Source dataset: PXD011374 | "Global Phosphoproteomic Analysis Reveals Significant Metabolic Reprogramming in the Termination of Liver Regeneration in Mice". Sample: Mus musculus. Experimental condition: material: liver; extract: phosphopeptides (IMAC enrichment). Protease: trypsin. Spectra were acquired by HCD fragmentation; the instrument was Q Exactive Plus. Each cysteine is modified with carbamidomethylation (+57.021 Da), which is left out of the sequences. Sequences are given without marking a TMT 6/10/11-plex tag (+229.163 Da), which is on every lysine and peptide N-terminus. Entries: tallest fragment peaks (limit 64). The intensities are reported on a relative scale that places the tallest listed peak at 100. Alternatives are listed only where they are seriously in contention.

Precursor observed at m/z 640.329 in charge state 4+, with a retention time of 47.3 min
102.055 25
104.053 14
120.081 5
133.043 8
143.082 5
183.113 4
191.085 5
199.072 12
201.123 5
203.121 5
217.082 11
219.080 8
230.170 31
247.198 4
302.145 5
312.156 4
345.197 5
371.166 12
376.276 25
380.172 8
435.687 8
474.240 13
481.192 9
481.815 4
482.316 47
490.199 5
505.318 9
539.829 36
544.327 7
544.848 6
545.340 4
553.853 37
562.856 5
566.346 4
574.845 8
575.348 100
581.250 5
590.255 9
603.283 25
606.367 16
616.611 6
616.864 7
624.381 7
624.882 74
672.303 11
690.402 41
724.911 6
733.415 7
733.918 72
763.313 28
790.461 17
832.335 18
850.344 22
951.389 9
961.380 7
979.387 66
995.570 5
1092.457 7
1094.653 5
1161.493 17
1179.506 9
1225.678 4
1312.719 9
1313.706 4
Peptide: DEECSELSMVADKTEK - firm
Formula: C98[13C]12H183N22[15N]3O39S2
Share of listed intensity explained: 79%
Cleavages seen: 15 of 15
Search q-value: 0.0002
Precursor neutral mass: 2557.287 Da
Residues whose order the peaks leave open: none
Fragment annotation: {"imm(E)": 102.055, "imm(M)": 104.053, "imm(C(cam))": 133.043, "int. LS-H2O": 183.113, "int. SM-CO": 191.085, "int. SE-H2O": 199.072, "int. LS": 201.123, "int. SE": 217.082, "int. SM": 219.080, "whole tag": 230.170, "b1": 345.197, "y1": 376.276, "b2": 474.240, "y4^2": 482.316, "int. CSEL": 490.199, "y2": 505.318, "y5^2": 539.829, "int. ADK": 544.327, "y6-H2O^2": 566.346, "y6^2": 575.348, "b3": 603.283, "y3": 606.367, "y7^2": 624.882, "y8^2": 690.402, "y9-H2O^2": 724.911, "y9^2": 733.918, "b4": 763.313, "y10^2": 790.461, "b5-H2O": 832.335, "b5": 850.344, "a6": 951.389, "b6-H2O": 961.380, "b6": 979.387, "b8-H2O": 1161.493, "b8": 1179.506}